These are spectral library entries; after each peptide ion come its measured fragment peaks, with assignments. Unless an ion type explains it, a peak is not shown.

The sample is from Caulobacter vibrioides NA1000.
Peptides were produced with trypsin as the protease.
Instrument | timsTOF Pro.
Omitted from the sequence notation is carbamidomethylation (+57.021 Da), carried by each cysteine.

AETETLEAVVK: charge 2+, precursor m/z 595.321
246.183,6 (y2)
284.120,6 (b3-H2O)
302.130,6 (b3)
344.181,6 (internal-ETL)
413.165,6 (b4-H2O)
495.283,14 (y9++)
527.320,8 (y5-H2O)
545.329,25 (y5)
550.799,8 (y10-H2O++)
586.316,39 (precursor-H2O++)
586.813,53 (precursor-NH3++)
627.291,17 (b6-H2O)
658.409,41 (y6)
759.461,83 (y7)
888.509,25 (y8)
971.536,53 (y9-H2O)
989.550,100 (y9)
Certainty: 0.99